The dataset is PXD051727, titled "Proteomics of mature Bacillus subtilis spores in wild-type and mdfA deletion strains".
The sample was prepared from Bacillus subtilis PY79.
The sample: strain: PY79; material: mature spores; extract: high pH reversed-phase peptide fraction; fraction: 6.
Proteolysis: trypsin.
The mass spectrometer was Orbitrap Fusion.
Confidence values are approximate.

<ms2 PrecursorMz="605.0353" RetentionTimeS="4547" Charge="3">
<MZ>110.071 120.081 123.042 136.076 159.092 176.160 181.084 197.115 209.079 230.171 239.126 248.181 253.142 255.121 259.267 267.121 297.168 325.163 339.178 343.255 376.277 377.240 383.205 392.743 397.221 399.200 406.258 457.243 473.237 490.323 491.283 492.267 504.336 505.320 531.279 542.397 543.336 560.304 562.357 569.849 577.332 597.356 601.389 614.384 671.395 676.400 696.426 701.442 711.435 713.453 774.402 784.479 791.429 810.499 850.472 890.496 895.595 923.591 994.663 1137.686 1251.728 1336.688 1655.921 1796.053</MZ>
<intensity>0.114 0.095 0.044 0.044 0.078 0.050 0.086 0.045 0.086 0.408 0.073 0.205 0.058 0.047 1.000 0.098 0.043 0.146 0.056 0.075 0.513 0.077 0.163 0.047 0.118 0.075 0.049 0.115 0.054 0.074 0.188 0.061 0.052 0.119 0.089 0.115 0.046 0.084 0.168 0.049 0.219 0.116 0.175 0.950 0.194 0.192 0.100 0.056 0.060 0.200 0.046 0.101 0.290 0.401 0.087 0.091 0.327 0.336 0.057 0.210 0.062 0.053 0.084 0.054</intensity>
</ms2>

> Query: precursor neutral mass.
1812.084 Da. Working: subtract the proton mass 1.00728 from the m/z, then multiply by 3.

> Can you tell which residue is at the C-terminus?
Lysine, symbol K.

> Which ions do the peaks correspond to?
376.277 (y1); 562.357 (y2); 676.400 (y3); 791.429 (y4); 890.496 (y5); 614.384 (b3); 713.453 (b4); 810.499 (b5); 923.591 (b6); 1137.686 (b8); 1251.728 (b9); 774.402 (y4-NH3); 597.356 (b3-NH3); 696.426 (b4-NH3); 895.595 (a6); 159.092 (imm(W)); 230.171 (tag ion)

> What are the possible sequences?
- [TMT6plex]-RLDVPLVDNWK[TMT6plex]: 90%